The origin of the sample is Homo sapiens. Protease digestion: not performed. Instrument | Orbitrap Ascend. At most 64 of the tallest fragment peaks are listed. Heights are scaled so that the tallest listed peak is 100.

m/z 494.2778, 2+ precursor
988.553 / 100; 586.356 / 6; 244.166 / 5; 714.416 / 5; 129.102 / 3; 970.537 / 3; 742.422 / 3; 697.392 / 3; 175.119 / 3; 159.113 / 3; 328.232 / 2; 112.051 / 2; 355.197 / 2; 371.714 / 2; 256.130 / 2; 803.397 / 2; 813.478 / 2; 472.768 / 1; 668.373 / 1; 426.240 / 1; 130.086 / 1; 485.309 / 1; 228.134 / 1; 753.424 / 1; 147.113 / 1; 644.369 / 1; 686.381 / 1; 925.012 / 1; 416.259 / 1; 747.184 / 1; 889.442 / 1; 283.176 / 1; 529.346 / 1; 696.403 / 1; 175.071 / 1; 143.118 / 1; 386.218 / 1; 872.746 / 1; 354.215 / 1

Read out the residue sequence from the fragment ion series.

At charge 2+, a precursor m/z of 494.2778 gives a neutral mass of 986.541 Da.

y series, read from the C-terminus, beginning at water plus a proton (19.018):
y1 147.113: +128.095 = K
y2 244.166: +97.053 = P
y4 485.309: +241.143 = maybe L/I + Q; order not shown
y5 586.356: +101.047 = T
y6 714.416: +128.060 = Q
y7 813.478: +99.062 = V
Whole peptide (MH+) minus the last y ion: 174.07 = maybe S + S

These singly charged ions give only part of the sequence: <174.07>VQT<241.143>PK.

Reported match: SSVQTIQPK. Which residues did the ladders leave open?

174.07: SS, 174.064 by calculation
241.143: IQ, 241.143 by calculation
Calculated mass 986.540 Da; observed 986.541 Da.

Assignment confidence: 0.99
Peak assignments: 129.102: y1-H2O, 130.086: y1-NH3, 147.113: y1, 175.071: b2, 244.166: y2, 256.130: b3-H2O, 354.215: y3-H2O, 355.197: y3-NH3, 485.309: y4, 586.356: y5, 696.403: y6-H2O, 697.392: y6-NH3, 714.416: y6, 813.478: y7